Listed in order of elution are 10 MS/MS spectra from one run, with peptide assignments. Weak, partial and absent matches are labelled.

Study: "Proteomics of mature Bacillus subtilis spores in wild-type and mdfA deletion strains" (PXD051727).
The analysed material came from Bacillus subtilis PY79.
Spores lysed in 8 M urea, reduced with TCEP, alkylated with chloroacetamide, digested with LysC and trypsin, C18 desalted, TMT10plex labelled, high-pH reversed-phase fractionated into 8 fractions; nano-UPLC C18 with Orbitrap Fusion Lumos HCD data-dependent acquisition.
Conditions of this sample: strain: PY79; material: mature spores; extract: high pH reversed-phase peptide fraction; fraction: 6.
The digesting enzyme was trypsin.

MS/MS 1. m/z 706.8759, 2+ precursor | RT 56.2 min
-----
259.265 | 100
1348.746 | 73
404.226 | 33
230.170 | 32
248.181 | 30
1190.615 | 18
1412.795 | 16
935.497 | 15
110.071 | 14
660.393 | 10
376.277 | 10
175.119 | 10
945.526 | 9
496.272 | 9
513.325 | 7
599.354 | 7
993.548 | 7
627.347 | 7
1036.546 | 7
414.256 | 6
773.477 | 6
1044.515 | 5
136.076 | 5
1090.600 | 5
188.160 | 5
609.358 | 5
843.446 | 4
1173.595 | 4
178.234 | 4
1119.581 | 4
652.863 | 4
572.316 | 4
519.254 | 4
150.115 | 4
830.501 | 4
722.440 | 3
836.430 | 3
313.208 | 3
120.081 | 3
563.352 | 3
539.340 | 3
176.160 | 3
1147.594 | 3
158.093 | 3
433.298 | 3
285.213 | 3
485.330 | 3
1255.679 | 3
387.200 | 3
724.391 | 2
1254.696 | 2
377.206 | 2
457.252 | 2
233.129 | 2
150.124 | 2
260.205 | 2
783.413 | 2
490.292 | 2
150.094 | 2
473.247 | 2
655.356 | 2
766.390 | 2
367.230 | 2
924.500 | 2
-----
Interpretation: [+229.1629]-M[+15.9949]TVFIGN[+0.9840]GTAR
How sure: 99%
Modifications: a TMT 6/10/11-plex tag on the N-terminus, oxidation on M1 and deamidation on N7
Explained intensity: 28%
Order taken from the database: I5-G6, G8-A10
Peak labels: 175.119: y1, 404.226: y4, 519.254: y5, 836.430: y8, 935.497: y9, 1036.546: y10, 377.206: b1, 724.391: b4, 158.093: y1-NH3, 387.200: y4-NH3, 414.256: b2-CH4SO, 513.325: b3-CH4SO, 660.393: b4-CH4SO, 773.477: b5-CH4SO, 830.501: b6-CH4SO, 945.526: b7-CH4SO, 120.081: immonium F, 230.170: cleaved tag

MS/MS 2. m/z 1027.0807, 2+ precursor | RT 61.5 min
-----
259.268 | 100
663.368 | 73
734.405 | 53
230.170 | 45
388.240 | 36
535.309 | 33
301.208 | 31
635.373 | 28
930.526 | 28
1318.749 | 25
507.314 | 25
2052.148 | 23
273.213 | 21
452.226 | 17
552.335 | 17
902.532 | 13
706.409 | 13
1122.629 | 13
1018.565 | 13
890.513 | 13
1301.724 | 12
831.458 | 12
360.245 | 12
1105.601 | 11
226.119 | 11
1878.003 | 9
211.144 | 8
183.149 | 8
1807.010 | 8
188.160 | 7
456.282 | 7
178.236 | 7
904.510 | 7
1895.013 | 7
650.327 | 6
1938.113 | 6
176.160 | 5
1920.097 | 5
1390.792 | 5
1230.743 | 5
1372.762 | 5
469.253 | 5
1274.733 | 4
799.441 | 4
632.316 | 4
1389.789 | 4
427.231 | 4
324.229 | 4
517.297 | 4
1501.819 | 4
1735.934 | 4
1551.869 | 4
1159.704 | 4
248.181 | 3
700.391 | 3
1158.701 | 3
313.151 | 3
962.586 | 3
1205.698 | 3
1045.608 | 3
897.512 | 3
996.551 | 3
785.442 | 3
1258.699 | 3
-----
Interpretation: [+229.1629]-ASFQAPVPQSRPTPIIN with an M+1 precursor
How sure: 99%
Modifications: a TMT 6/10/11-plex tag on the N-terminus
Explained intensity: 68%
Order taken from the database: P8-Q9, S10-T13, P14-I15
Peak labels: 456.282: y4, 897.512: y8, 1122.629: y10, 1318.749: y12, 1389.789: y13, 301.208: b1, 388.240: b2, 535.309: b3, 663.368: b4, 734.405: b5, 831.458: b6, 930.526: b7, 1807.010: b15, 1920.097: b16, 1105.601: y10-NH3, 1301.724: y12-NH3, 1372.762: y13-NH3, 517.297: b3-H2O, 273.213: a1, 360.245: a2, 507.314: a3, 635.373: a4, 706.409: a5, 902.532: a7, 2052.148: prec, 183.149: internal PI-CO, 211.144: internal PI, 226.119: internal PQ, 313.151: internal PQS, 324.229: internal PII, 469.253: internal PQSR, 230.170: cleaved tag, 1390.792: y13 isotope

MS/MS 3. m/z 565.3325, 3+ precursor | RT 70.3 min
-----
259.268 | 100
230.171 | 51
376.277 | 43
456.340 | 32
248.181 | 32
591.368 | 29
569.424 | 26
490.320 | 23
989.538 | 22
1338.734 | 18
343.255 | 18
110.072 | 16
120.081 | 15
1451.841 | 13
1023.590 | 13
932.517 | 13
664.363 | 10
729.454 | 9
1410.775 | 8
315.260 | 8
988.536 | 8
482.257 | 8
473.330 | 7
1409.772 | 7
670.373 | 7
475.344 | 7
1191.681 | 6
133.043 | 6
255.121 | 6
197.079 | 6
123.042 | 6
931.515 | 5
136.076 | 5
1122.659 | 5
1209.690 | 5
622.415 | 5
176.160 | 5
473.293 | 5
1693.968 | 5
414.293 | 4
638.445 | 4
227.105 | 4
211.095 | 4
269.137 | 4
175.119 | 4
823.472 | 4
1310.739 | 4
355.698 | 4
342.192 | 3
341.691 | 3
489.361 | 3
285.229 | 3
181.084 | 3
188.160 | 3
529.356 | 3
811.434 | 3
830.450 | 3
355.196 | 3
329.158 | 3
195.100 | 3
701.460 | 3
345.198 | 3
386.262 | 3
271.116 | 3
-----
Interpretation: [+229.1629]-LLLC[+57.0215]SDGLTNK[+229.1629] with an M+2 precursor
How sure: 99%
Modifications: a TMT 6/10/11-plex tag on the N-terminus, carbamidomethylation on C4 and a TMT 6/10/11-plex tag on K11
Explained intensity: 43%
Order taken from the database: S5-D6
Peak labels: 376.277: y1, 490.320: y2, 591.368: y3, 343.255: b1, 456.340: b2, 569.424: b3, 729.454: b4, 931.515: b6, 988.536: b7, 473.293: y2-NH3, 315.260: a1, 701.460: a4, 133.043: immonium C(cam), 230.171: cleaved tag, 932.517: b6 isotope, 989.538: b7 isotope

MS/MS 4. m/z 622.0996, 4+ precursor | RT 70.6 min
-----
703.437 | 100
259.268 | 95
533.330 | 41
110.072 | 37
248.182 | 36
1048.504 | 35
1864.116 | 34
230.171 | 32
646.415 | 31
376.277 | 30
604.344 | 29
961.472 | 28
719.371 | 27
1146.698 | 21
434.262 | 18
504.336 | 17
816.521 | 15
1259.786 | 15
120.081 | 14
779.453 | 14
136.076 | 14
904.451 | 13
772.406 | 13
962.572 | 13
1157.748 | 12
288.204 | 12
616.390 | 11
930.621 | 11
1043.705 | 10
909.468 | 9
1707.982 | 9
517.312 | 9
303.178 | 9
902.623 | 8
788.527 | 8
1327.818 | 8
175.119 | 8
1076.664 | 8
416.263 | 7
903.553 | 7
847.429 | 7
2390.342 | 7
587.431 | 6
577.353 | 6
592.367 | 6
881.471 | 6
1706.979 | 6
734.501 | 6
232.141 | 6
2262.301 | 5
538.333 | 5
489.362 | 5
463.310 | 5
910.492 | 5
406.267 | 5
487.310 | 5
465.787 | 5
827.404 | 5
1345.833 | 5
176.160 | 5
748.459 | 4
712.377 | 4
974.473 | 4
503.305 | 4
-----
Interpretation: [+229.1629]-K[+229.1629]YPDLAIIHFDAHTDLR with an M+2 precursor
How sure: 95%
Modifications: a TMT 6/10/11-plex tag on the N-terminus and a TMT 6/10/11-plex tag on K1
Explained intensity: 19%
Order taken from the database: Y2-D4, I8-H9, A12-D15
Peak labels: 175.119: y1, 288.204: y2, 712.377: y6, 827.404: y7, 974.473: y8, 587.431: b1, 962.572: b4, 538.333: b5 2+, 1146.698: b6, 1259.786: b7, 110.072: immonium H, 120.081: immonium F, 136.076: immonium Y, 230.171: cleaved tag

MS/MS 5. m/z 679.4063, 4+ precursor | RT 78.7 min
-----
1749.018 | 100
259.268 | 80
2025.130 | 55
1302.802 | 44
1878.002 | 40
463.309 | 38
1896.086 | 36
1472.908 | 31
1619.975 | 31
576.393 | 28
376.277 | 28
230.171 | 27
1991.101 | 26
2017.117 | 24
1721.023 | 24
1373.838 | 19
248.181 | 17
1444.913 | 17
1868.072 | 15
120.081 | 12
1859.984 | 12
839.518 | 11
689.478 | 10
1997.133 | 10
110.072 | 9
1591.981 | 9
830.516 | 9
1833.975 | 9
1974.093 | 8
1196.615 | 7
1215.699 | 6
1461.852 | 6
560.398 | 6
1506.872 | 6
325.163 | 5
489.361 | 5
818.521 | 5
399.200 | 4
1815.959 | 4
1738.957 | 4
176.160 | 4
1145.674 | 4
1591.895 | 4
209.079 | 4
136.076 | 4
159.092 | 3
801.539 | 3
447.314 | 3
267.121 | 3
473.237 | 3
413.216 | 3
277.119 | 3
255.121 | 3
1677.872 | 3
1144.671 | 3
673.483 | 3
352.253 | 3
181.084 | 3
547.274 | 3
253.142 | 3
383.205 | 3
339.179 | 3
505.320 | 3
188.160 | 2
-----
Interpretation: [+229.1629]-QK[+229.1629]DK[+229.1629]DAVFEFEILSK[+229.1629] with an M+1 precursor
How sure: 99%
Modifications: a TMT 6/10/11-plex tag on the N-terminus, a TMT 6/10/11-plex tag on K2, a TMT 6/10/11-plex tag on K4 and a TMT 6/10/11-plex tag on K15
Explained intensity: 59%
Order taken from the database: Q1-D3, K4-D5
Peak labels: 376.277: y1, 463.309: y2, 576.393: y3, 689.478: y4, 818.521: y5, 830.516: b3, 1302.802: b5, 1373.838: b6, 1472.908: b7, 1619.975: b8, 1749.018: b9, 1896.086: b10, 2025.130: b11, 1444.913: a7, 1591.981: a8, 1721.023: a9, 1997.133: a11, 277.119: internal FE, 120.081: immonium F, 230.171: cleaved tag

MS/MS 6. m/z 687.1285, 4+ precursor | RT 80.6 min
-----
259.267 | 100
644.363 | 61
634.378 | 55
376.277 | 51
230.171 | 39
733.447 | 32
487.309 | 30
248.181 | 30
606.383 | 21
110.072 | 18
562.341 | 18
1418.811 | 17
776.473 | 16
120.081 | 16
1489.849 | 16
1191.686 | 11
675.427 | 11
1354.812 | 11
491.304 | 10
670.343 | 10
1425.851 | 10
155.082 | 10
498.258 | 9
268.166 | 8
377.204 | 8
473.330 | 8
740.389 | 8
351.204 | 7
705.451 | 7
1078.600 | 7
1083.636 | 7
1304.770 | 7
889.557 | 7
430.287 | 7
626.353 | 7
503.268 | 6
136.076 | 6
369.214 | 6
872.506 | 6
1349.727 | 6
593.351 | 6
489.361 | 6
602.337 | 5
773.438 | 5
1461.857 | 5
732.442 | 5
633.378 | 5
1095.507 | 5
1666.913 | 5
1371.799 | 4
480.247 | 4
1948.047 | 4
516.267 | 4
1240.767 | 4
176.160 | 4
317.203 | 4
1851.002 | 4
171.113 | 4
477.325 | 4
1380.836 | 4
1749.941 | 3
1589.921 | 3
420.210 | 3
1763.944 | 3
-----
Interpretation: [+229.1629]-SIGFVPTM[+15.9949]GFLHEGHLTLADK[+229.1629] with an M+1 precursor
How sure: 98%
Modifications: a TMT 6/10/11-plex tag on the N-terminus, oxidation on M8 and a TMT 6/10/11-plex tag on K21
Explained intensity: 44%
Order taken from the database: P6-M8, G9-E13, G14-H15
Peak labels: 376.277: y1, 491.304: y2, 562.341: y3, 675.427: y4, 776.473: y5, 889.557: y6, 1083.636: y8, 1666.913: y13, 317.203: b1, 430.287: b2, 487.309: b3, 634.378: b4, 733.447: b5, 1851.002: y15-CH4SO, 1948.047: y16-CH4SO, 606.383: a4, 705.451: a5, 110.072: immonium H, 120.081: immonium F, 230.171: cleaved tag

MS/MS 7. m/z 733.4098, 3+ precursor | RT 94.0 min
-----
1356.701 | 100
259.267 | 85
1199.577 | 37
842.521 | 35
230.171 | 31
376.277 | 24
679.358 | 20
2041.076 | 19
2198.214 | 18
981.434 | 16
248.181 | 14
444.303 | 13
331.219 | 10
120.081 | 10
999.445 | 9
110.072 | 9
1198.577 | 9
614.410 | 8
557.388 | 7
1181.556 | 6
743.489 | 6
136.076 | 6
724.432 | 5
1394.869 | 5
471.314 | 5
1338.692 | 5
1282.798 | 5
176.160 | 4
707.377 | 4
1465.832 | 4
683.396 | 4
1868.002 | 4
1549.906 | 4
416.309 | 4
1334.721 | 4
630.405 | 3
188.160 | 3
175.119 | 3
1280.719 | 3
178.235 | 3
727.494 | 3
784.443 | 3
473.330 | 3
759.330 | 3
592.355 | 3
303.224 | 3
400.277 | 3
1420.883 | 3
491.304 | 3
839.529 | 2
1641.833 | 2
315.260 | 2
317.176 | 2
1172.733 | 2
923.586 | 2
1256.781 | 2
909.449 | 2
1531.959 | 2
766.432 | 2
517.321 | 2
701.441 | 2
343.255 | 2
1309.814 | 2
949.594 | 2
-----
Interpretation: unknown

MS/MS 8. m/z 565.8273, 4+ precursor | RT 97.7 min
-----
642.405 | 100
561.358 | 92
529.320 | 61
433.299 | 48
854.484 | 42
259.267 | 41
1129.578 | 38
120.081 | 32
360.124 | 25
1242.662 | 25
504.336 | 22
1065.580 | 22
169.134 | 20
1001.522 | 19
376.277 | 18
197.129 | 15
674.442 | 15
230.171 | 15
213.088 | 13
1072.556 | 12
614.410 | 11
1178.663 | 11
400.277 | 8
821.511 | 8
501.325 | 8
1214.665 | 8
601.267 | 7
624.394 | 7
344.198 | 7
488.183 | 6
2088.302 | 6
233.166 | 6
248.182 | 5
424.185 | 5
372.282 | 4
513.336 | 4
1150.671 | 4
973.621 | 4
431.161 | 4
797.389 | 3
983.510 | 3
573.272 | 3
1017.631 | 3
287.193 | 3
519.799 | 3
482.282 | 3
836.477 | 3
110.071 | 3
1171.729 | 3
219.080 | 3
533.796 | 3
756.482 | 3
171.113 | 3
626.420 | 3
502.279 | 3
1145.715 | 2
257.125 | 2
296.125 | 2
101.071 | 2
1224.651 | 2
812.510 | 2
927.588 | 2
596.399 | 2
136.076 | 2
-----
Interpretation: [+229.1629]-GIELPDM[+15.9949]AGLPVFIGAGK[+229.1629] with an M+1 precursor
How sure: 99%
Modifications: a TMT 6/10/11-plex tag on the N-terminus, oxidation on M7 and a TMT 6/10/11-plex tag on K18
Explained intensity: 86%
Order taken from the database: P5-D6, P11-V12
Peak labels: 376.277: y1, 433.299: y2, 504.336: y3, 561.358: y4, 674.442: y5, 821.511: y6, 1017.631: y8, 287.193: b1, 400.277: b2, 529.320: b3, 642.405: b4, 854.484: b6, 1001.522: b7, 1072.556: b8, 1129.578: b9, 1242.662: b10, 624.394: b4-H2O, 836.477: b6-H2O, 983.510: b7-H2O, 1065.580: b9-CH4SO, 1178.663: b10-CH4SO, 1224.651: b10-H2O, 372.282: a2, 501.325: a3, 614.410: a4, 1214.665: a10, 169.134: internal PV-CO, 171.113: internal GL, 197.129: internal PV, 213.088: internal PD, 219.080: internal M[+15.9949]A, 344.198: internal PVF, 360.124: internal PDM[+15.9949], 431.161: internal PDM[+15.9949]A, 488.183: internal PDM[+15.9949]AG, 601.267: internal PDM[+15.9949]AGL, 120.081: immonium F, 230.171: cleaved tag

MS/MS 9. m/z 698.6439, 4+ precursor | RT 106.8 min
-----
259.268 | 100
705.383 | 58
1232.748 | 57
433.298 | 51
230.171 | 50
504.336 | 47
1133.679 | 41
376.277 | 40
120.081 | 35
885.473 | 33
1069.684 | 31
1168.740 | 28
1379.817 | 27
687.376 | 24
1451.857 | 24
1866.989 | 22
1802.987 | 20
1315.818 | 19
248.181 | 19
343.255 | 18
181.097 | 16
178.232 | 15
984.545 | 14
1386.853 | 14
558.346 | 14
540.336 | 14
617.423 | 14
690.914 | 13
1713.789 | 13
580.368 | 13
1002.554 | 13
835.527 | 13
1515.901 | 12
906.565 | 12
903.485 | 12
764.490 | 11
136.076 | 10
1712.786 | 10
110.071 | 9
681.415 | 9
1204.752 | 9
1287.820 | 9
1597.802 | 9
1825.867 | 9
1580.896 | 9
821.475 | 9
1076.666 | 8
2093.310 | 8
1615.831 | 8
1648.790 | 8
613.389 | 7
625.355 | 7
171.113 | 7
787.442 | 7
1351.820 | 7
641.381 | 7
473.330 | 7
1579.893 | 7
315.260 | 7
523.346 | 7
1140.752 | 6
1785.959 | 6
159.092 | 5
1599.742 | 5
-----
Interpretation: [+229.1629]-IGGTM[+15.9949]PTVLN[+0.9840]AANEVAVAAFLAGK[+229.1629] with an M+1 precursor
How sure: 45%
Other contenders: [+229.1629]-IGGTM[+15.9949]PTVLNAAN[+0.9840]EVAVAAFLAGK[+229.1629] with an M+1 precursor, 45%
Peak labels, assuming the first: 376.277: y1, 433.298: y2, 504.336: y3, 617.423: y4, 764.490: y5, 835.527: y6, 906.565: y7, 1076.666: y9, 343.255: b1, 558.346: b4, 705.383: b5, 903.485: b7, 1002.554: b8, 1615.831: b14, 540.336: b4-H2O, 641.381: b5-CH4SO, 687.376: b5-H2O, 885.473: b7-H2O, 984.545: b8-H2O, 1597.802: b14-H2O, 1866.989: b17-H2O, 315.260: a1, 171.113: internal VA, 120.081: immonium F, 230.171: cleaved tag

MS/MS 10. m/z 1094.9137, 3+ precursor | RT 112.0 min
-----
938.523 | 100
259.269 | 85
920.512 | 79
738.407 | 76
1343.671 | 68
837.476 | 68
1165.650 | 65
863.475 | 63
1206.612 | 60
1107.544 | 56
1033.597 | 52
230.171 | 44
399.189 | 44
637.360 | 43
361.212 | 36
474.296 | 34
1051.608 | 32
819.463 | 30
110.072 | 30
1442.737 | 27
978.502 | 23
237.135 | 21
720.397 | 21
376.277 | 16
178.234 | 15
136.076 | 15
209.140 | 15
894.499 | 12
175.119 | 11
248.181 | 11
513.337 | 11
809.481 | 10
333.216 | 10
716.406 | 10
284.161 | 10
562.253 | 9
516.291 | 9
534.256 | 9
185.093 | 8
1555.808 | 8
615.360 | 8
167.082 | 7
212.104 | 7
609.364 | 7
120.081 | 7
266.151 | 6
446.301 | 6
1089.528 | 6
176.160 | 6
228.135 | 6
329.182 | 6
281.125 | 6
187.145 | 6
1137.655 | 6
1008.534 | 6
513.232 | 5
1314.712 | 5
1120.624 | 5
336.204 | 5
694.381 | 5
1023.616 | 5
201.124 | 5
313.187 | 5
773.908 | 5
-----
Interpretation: [+229.1629]-MIYTVTLNPSVDYIVHVEDFTVGGLNR with an M+1 precursor
How sure: 99%
Modifications: a TMT 6/10/11-plex tag on the N-terminus
Explained intensity: 85%
Order taken from the database: P9-I14, G23-N26
Peak labels: 175.119: y1, 516.291: y5, 615.360: y6, 716.406: y7, 863.475: y8, 978.502: y9, 1107.544: y10, 1206.612: y11, 1343.671: y12, 1442.737: y13, 361.212: b1, 474.296: b2, 637.360: b3, 738.407: b4, 837.476: b5, 938.523: b6, 1051.608: b7, 1165.650: b8, 1089.528: y10-H2O, 720.397: b4-H2O, 819.463: b5-H2O, 920.512: b6-H2O, 1033.597: b7-H2O, 333.216: a1, 446.301: a2, 609.364: a3, 809.481: a5, 1023.616: a7, 1137.655: a8, 167.082: internal PS-H2O, 185.093: internal PS, 201.124: internal TV, 209.140: internal VH-CO, 212.104: internal NP, 228.135: internal LN, 237.135: internal VH, 266.151: internal PSV-H2O, 284.161: internal PSV, 329.182: internal TLN, 336.204: internal VHV, 399.189: internal PSVD, 562.253: internal PSVDY, 110.072: immonium H, 120.081: immonium F, 136.076: immonium Y, 230.171: cleaved tag